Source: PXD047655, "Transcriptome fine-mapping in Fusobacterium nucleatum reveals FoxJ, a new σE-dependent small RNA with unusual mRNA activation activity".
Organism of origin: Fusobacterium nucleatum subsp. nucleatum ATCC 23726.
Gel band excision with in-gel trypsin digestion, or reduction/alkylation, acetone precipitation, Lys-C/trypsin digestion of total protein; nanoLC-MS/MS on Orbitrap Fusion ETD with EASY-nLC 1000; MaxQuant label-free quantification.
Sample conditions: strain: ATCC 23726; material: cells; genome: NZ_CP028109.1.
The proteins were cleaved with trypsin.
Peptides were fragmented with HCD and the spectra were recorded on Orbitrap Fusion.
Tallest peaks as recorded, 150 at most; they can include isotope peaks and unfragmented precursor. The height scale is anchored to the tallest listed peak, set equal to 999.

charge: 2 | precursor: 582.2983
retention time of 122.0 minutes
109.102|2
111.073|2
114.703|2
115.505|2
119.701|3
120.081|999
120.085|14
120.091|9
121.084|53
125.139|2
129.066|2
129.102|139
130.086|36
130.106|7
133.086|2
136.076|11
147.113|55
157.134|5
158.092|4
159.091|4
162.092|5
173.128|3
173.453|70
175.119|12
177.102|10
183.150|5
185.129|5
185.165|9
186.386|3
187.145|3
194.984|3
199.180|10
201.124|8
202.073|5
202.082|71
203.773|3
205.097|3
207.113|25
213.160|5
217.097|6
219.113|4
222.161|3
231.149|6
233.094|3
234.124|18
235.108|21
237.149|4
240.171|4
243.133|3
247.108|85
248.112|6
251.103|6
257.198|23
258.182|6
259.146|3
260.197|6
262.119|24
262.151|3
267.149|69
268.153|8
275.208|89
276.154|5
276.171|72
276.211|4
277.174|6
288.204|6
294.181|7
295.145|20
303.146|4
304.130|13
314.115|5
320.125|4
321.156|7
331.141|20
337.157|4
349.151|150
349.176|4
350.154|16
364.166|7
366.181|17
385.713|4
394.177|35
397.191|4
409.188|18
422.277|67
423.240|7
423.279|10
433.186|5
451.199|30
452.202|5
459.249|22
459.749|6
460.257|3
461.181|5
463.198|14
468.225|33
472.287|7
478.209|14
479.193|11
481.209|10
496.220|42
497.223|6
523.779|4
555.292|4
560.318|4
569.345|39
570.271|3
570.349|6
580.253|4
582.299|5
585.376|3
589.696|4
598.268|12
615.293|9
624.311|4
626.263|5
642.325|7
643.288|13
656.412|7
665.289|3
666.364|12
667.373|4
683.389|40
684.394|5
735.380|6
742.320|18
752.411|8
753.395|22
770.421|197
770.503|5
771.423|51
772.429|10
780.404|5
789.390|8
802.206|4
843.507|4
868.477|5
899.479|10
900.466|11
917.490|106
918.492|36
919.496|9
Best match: [Acetyl]-GFFSNFFKK (99%)
Mods: acetylation on the N-terminus; Calculated monoisotopic mass: 1162.5811 Da; Precursor mass error: +0.8 ppm; Matched intensity: 84%; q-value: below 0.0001; Stretches of unproven order: G1-F2
Peak annotations:
ion	m/z
imm(F)	120.081
imm(F) iso1	121.084
y1-H2O	129.102
y1-NH3	130.086
y1-H2O iso1	130.106
y1	147.113
SN internal	202.082
FS-CO internal	207.113
FS-H2O internal	217.097
a2	219.113
NF-CO internal	234.124
FS internal	235.108
b2	247.108
b2 iso1	248.112
y2-H2O	257.198
y2-NH3	258.182
NF internal	262.119
FF-CO internal	267.149
FF-CO internal iso1	268.153
y2	275.208
FK internal	276.171
y2 iso1	276.211
FK internal iso1	277.174
FF internal	295.145
FSN-H2O internal	331.141
FSN internal	349.151
FSN internal iso1	350.154
a3	366.181
y6^2	385.713
b3	394.177
NFF internal	409.188
y3	422.277
FFK internal	423.240
y3 iso1	423.279
y7^2	459.249
y7^2 iso1	459.749
b4-H2O	463.198
b4	481.209
FFSN internal	496.220
FFSN internal iso1	497.223
y8-H2O^2	523.779
y4	569.345
y4 iso1	570.349
precursor^2	582.299
y5-NH3	666.364
y5-NH3 iso1	667.373
y5	683.389
y5 iso1	684.394
b6	742.320
y6-H2O	752.411
y6-NH3	753.395
y6	770.421
y6 iso1	771.423
y6 iso2	772.429
y7-H2O	899.479
y7-NH3	900.466
y7	917.490
y7 iso1	918.492
y7 iso2	919.496